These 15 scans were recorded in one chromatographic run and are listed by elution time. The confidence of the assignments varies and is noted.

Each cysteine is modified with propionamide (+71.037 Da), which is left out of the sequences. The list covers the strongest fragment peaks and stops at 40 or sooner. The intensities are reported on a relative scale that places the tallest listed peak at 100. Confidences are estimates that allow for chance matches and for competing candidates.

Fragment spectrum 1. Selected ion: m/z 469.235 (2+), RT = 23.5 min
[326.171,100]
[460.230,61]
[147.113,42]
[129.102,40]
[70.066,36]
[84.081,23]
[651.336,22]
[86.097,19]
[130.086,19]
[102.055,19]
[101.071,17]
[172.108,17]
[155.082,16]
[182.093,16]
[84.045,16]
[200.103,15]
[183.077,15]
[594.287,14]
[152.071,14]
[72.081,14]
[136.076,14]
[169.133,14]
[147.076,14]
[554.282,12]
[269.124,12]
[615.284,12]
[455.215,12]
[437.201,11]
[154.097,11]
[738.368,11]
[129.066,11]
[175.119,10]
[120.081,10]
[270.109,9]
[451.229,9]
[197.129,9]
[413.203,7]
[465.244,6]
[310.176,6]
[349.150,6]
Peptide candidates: unidentified

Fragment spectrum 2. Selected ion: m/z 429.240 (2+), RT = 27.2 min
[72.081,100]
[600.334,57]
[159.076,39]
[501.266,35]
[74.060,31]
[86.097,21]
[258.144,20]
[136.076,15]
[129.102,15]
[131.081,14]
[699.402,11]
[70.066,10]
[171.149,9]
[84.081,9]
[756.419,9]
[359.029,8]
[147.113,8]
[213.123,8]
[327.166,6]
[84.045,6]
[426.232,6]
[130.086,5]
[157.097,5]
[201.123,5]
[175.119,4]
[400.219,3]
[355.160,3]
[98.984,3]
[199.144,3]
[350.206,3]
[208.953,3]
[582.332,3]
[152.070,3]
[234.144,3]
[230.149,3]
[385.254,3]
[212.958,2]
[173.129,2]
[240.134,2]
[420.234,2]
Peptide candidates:
- TGVVTD(-18.01)GVK, 75%
- TGVVT(-18.01)DGVK, 10%
The doubt is over which residue is modified.
Fragment ions, taking the likeliest candidate: 147.113 y(1) | 400.219 y(4) | 501.266 y(5) | 600.334 y(6) | 699.402 y(7) | 350.206 y(7) 2+ | 756.419 y(8) | 159.076 b(2) | 258.144 b(3) | 129.102 y(1)-H2O | 130.086 y(1)-NH3 | 240.134 b(3)-H2O | 74.060 a(1) | 131.081 a(2) | 230.149 a(3) | 420.234 prec-H2O 2+ | 157.097 int(GV) | 171.149 int(VV-CO) | 173.129 int(VT-CO) | 199.144 int(VV) | 201.123 int(VT) | 355.160 int(VTD(-18.01)G) | 72.081 imm(V) | 84.081 imm(K-NH3)

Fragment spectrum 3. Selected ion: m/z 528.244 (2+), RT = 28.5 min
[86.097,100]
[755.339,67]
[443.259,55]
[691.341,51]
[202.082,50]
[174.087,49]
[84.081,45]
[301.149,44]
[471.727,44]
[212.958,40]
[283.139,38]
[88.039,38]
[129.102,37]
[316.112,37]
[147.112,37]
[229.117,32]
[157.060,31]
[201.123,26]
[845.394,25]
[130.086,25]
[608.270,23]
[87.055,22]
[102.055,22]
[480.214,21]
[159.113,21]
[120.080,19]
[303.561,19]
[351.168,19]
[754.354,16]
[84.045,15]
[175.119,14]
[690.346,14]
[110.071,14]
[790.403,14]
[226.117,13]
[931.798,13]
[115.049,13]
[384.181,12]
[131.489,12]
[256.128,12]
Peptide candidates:
- NSVFQQ(+0.98)GM(+15.99)K, 95%
Modifications: deamidation on Q6 and oxidation on M8
Molecular formula: C44H70N12O16S
Intensity explained: 48%
Fragment ions: 147.112 y(1) | 351.168 y(3) | 480.214 y(4) | 608.270 y(5) | 755.339 y(6) | 202.082 b(2) | 301.149 b(3) | 129.102 y(1)-H2O | 130.086 y(1)-NH3 | 691.341 y(6)-CH4SO | 790.403 y(7)-CH4SO | 283.139 b(3)-H2O | 87.055 a(1) | 174.087 a(2) | 84.045 imm(Q-NH3) | 84.081 imm(K-NH3) | 120.080 imm(F)

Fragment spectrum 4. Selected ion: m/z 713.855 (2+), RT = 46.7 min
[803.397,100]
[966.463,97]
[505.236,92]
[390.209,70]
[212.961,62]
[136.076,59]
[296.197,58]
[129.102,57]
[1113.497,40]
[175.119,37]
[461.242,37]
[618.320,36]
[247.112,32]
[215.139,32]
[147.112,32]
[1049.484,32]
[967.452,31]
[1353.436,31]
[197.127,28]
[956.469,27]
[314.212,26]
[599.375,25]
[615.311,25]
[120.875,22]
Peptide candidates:
- LTVM(+15.99)YGQIN(+0.98)GASR, 99%
Modifications: oxidation on M4 and deamidation on N9
Molecular formula: C60H99N17O21S
Intensity explained: 66%
Fragment ions: 175.119 y(1) | 390.209 y(4) | 505.236 y(5) | 618.320 y(6) | 803.397 y(8) | 966.463 y(9) | 1113.497 y(10) | 215.139 b(2) | 461.242 b(4) | 197.127 b(2)-H2O | 296.197 b(3)-H2O | 247.112 int(VM(+15.99)) | 136.076 imm(Y)

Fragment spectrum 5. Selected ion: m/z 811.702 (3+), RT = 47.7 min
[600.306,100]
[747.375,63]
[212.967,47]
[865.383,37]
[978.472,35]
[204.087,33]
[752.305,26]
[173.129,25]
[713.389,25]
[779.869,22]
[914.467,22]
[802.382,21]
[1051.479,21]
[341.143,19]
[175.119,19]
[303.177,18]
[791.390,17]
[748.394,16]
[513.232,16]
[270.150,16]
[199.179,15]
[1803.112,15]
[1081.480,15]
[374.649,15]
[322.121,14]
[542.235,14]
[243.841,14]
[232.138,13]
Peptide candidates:
- TAGQLEGCPGADSEASCLPAEAGR via the M+1 peak, 60%
Fragment ions: 175.119 y(1) | 232.138 y(2) | 303.177 y(3) | 713.389 y(7) | 600.306 b(6) | 341.143 b(4)-NH3

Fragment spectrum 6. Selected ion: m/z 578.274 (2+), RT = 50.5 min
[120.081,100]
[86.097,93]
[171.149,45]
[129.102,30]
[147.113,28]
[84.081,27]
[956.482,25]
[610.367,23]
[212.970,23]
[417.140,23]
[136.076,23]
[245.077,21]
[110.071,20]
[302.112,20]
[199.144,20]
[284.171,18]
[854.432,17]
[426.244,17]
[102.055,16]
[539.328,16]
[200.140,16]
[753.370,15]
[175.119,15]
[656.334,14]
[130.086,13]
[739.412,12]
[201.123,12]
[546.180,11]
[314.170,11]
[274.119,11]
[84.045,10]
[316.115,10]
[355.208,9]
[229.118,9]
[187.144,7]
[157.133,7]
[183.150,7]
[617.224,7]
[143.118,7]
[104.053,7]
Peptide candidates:
- GN(-17.03)FDEALAAHK, 70%
Fragment ions: 147.113 y(1) | 284.171 y(2) | 355.208 y(3) | 426.244 y(4) | 539.328 y(5) | 610.367 y(6) | 739.412 y(7) | 854.432 y(8) | 302.112 b(3) | 417.140 b(4) | 546.180 b(5) | 617.224 b(6) | 129.102 y(1)-H2O | 130.086 y(1)-NH3 | 274.119 a(3) | 245.077 int(DE) | 314.170 int(EAL) | 316.115 int(DEA) | 84.045 imm(E-H2O) | 84.081 imm(K-NH3) | 86.097 imm(L/I) | 102.055 imm(E) | 110.071 imm(H) | 120.081 imm(F)

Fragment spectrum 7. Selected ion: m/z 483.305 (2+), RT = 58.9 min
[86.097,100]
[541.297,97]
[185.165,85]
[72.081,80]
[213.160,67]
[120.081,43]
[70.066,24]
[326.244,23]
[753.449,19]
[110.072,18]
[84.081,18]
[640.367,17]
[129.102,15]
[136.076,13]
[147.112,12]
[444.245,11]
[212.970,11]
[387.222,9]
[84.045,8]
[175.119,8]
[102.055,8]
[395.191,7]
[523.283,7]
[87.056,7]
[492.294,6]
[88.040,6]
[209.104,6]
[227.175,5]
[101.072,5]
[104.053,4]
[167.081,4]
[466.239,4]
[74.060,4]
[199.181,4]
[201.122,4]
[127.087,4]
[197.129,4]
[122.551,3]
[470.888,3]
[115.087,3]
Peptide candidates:
- VLLVPGPE(+14.02)K, 90%
Modifications: methylation on E8
Molecular formula: C46H80N10O12
Intensity explained: 78%
Fragment ions: 147.112 y(1) | 387.222 y(3) | 444.245 y(4) | 541.297 y(5) | 640.367 y(6) | 753.449 y(7) | 213.160 b(2) | 326.244 b(3) | 129.102 y(1)-H2O | 523.283 y(5)-H2O | 185.165 a(2) | 197.129 int(VP) | 199.181 int(LL-CO) | 227.175 int(LL) | 395.191 int(PGPE(+14.02)) | 70.066 imm(P) | 72.081 imm(V) | 84.081 imm(K-NH3) | 86.097 imm(L/I)

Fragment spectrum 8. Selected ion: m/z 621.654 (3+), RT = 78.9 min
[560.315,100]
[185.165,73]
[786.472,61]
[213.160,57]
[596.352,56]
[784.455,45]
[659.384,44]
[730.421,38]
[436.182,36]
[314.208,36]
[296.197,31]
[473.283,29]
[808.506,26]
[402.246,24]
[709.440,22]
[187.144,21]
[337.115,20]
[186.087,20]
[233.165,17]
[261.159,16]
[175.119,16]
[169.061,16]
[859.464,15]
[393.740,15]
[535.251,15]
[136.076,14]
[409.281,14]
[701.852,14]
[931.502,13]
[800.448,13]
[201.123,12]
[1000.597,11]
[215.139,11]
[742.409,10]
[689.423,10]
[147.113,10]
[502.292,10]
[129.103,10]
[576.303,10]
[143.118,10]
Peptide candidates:
- IFSEVVE(+14.02)DAEAVSAVQR, 75%
- IFSEVVED(+14.02)AEAVSAVQR, 5%
The doubt is over which residue is modified.
Fragment ions, taking the likeliest candidate: 175.119 y(1) | 402.246 y(3) | 473.283 y(4) | 560.315 y(5) | 659.384 y(6) | 730.421 y(7) | 859.464 y(8) | 261.159 b(2) | 576.303 b(5) | 233.165 a(2)

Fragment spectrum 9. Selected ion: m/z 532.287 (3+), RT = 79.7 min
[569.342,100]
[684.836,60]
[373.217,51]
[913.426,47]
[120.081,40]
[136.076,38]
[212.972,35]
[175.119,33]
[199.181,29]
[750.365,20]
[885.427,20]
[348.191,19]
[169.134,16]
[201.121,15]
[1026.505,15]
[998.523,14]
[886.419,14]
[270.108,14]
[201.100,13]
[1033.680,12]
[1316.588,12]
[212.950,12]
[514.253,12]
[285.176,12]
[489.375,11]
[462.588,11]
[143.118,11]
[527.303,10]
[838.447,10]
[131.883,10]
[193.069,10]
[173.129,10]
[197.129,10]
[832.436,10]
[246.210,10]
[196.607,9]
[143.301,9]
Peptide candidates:
- LLDAVDTYIPVPTR with a sodium ion in place of a proton (+21.982 Da); the site is not settled, 40%
Fragment ions: 175.119 y(1) | 373.217 y(3) | 569.342 y(5) | 285.176 y(5) 2+ | 684.836 y(12) 2+ | 750.365 b(7) | 913.426 b(8) | 1026.505 b(9) | 199.181 a(2) | 885.427 a(8) | 169.134 int(PV-CO) | 197.129 int(PV) | 136.076 imm(Y)

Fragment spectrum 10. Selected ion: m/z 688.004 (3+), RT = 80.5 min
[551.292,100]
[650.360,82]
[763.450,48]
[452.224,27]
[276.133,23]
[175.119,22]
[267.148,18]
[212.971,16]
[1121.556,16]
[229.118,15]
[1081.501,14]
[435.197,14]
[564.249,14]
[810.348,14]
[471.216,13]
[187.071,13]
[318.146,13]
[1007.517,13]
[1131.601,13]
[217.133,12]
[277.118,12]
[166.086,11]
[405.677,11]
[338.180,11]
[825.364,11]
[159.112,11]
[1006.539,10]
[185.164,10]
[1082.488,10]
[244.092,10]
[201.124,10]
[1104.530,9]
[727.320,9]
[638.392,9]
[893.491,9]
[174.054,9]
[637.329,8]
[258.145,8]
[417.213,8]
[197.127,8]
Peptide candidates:
- VW(+31.99)VM(+15.99)YTLDGGELVVNYR, 90%
Modifications: dioxidation on W2 and oxidation on M4
Molecular formula: C93H140N22O29S
Intensity explained: 64%
Fragment ions: 175.119 y(1) | 338.180 y(2) | 452.224 y(3) | 551.292 y(4) | 650.360 y(5) | 763.450 y(6) | 1006.539 y(9) | 1121.556 y(10) | 318.146 b(2) | 417.213 b(3) | 564.249 b(4) | 727.320 b(5) | 435.197 y(3)-NH3 | 1104.530 y(10)-NH3 | 810.348 b(6)-H2O | 187.071 int(GE) | 201.124 int(LD-CO) | 229.118 int(LD) | 244.092 int(GGE)

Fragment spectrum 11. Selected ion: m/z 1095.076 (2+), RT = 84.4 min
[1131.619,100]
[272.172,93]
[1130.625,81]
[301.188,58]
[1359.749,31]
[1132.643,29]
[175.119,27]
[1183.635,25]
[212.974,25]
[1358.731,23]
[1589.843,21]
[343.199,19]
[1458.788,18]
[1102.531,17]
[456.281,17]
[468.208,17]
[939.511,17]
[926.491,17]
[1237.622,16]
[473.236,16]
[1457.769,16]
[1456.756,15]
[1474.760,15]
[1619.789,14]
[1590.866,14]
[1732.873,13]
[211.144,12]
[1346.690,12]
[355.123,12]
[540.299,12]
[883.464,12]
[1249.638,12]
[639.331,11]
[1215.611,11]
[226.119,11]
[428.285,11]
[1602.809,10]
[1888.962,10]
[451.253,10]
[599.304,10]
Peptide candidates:
- DKVILGTDYPFPLGELEPGK via the M+1 peak, 90%
Modifications: none
Molecular formula: C102H158N22O31
Intensity explained: 24%
Fragment ions: 301.188 y(3) | 939.511 y(9) | 1183.635 y(11) | 1619.789 y(15) | 1732.873 y(16) | 343.199 b(3) | 456.281 b(4) | 1249.638 b(11) | 1346.690 b(12) | 226.119 b(2)-H2O | 428.285 a(4) | 639.331 int(PLGELE)

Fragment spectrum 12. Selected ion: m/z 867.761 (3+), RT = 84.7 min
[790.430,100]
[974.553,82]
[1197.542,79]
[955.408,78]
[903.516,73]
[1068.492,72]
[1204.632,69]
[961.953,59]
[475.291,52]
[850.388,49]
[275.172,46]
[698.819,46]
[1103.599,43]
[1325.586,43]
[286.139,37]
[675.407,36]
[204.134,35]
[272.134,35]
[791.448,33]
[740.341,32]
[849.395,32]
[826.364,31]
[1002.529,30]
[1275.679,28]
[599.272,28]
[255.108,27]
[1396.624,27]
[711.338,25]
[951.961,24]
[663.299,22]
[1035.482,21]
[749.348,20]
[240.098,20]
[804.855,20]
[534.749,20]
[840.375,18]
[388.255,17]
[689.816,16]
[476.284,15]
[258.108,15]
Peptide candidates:
- DRPGVGEDELEQATEALDSISLAGK via the M+1 peak, 99%
Modifications: none
Molecular formula: C108H178N30O44
Intensity explained: 85%
Fragment ions: 204.134 y(2) | 275.172 y(3) | 388.255 y(4) | 475.291 y(5) | 675.407 y(7) | 790.430 y(8) | 903.516 y(9) | 974.553 y(10) | 1103.599 y(11) | 1204.632 y(12) | 1275.679 y(13) | 272.134 b(2) | 711.338 b(7) | 826.364 b(8) | 955.408 b(9) | 1068.492 b(10) | 534.749 b(10) 2+ | 1197.542 b(11) | 599.272 b(11) 2+ | 1325.586 b(12) | 663.299 b(12) 2+ | 1396.624 b(13) | 698.819 b(13) 2+ | 749.348 b(14) 2+ | 849.395 b(16) 2+ | 255.108 b(2)-NH3 | 689.816 b(13)-H2O 2+ | 740.341 b(14)-H2O 2+ | 804.855 b(15)-H2O 2+ | 840.375 b(16)-H2O 2+ | 240.098 int(EQ-H2O) | 258.108 int(EQ) | 286.139 int(VGE)

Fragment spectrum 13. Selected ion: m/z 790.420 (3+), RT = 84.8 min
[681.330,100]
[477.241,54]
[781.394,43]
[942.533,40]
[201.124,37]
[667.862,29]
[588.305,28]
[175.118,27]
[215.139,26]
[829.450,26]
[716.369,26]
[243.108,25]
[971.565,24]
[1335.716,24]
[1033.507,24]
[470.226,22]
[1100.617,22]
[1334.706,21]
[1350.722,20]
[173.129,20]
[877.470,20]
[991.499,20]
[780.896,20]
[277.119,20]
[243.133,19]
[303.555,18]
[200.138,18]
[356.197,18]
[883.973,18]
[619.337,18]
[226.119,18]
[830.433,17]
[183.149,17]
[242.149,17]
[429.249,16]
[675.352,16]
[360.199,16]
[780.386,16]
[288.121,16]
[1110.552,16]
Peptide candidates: none found

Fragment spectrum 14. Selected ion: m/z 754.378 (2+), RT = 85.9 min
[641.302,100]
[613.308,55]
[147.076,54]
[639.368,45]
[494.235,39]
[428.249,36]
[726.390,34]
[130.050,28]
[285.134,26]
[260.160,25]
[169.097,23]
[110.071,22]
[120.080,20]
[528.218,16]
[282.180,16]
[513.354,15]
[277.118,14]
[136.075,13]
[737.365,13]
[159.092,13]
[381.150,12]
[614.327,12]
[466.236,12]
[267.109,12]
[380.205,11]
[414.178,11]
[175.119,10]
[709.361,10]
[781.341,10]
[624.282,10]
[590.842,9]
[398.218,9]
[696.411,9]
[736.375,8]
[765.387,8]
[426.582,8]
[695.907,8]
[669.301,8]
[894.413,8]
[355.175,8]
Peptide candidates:
- EFVEEFIWPAIQ, 95%
- FEVEEFIWPAIQ, 5%
The order of two neighbouring residues is in doubt.
Modifications: none
Molecular formula: C74H102N14O20
Intensity explained: 30%
Peptide ends: one end was not made by the enzyme
Fragment ions, taking the likeliest candidate: 147.076 y(1) | 260.160 y(2) | 428.249 y(4) | 614.327 y(5) | 277.118 b(2) | 781.341 b(6) | 894.413 b(7) | 130.050 y(1)-NH3 | 282.180 int(PAI) | 355.175 int(WPA) | 120.080 imm(F) | 159.092 imm(W)

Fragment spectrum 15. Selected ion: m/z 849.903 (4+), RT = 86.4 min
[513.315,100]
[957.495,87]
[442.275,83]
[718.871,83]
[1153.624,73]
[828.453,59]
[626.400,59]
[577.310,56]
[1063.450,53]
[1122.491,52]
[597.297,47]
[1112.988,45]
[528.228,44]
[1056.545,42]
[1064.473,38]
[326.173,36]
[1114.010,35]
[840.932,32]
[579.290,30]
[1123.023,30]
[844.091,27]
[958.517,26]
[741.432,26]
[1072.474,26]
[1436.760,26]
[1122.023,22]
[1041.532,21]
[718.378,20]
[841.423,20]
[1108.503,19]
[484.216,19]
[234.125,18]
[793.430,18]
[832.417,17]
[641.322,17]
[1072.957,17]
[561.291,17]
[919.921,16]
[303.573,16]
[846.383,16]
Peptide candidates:
- SGTHTLPVEQGDM(+15.99)QGHFSMSVPVESDIAPVAR via the M+1 peak, 35%
- SGTHTLPVEQ(+0.98)GDM(+15.99)QGHFSMSVPVESDIAPVAR, 15%
- SGTHTLPVEQ(+0.98)GDMQGHFSM(+15.99)SVPVESDIAPVAR, 10%
- SGTHTLPVEQGDM(+15.99)Q(+0.98)GHFSMSVPVESDIAPVAR, 10%
Fragment ions, taking the likeliest candidate: 442.275 y(4) | 513.315 y(5) | 626.400 y(6) | 741.432 y(7) | 828.453 y(8) | 957.495 y(9) | 1153.624 y(11) | 577.310 y(11) 2+ | 484.216 b(5) | 597.297 b(6) | 793.430 b(8) | 846.383 b(16) 2+ | 919.921 b(17) 2+ | 1072.474 b(20) 2+ | 579.290 b(6)-H2O | 1063.450 b(20)-H2O 2+ | 1112.988 b(21)-H2O 2+ | 326.173 int(PVE) | 528.228 int(PVESD)

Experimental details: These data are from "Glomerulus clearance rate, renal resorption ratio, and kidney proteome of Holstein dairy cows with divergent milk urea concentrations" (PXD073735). The material is from Bos taurus. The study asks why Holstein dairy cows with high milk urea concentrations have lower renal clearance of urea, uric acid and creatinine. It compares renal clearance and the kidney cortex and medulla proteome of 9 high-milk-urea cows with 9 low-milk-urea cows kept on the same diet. The sample: strain: German Holstein; material: kidney cortex and medulla; medium: total mixed ration, 15% crude protein. Protease used: trypsin. The data come from Q Exactive HF.